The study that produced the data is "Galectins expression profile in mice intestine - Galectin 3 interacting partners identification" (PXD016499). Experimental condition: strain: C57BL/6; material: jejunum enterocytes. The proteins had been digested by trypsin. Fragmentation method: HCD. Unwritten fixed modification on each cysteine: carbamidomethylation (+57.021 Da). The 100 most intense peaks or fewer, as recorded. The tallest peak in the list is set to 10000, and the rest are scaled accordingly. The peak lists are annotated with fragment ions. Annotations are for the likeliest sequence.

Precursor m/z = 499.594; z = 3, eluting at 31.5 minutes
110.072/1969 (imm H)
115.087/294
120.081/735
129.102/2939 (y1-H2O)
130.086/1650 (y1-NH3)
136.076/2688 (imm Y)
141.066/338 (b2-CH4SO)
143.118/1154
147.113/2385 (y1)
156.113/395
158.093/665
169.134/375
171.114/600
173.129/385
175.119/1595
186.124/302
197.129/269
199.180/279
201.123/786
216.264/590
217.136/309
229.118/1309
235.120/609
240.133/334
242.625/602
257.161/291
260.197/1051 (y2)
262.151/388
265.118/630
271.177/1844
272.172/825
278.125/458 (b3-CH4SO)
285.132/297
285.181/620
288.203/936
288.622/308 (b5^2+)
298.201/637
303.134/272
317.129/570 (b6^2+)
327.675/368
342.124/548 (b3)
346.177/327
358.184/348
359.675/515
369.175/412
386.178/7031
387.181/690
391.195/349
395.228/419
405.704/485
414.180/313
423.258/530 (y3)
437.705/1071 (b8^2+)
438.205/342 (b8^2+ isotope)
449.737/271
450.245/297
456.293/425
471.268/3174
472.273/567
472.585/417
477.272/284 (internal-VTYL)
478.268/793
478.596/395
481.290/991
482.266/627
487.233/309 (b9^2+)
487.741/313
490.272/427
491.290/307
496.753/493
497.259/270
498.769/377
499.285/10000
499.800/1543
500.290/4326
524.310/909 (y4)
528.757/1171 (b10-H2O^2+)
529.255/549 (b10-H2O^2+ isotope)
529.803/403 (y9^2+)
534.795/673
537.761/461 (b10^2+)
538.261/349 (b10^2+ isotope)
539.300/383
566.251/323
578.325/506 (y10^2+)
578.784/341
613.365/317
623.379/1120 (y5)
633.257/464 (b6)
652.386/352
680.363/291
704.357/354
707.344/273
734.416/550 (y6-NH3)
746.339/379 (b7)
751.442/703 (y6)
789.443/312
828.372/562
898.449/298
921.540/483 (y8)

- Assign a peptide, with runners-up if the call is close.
  * M[Oxidation]GHPHGLQVTYLK (near certain)

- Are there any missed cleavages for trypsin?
  No site was missed.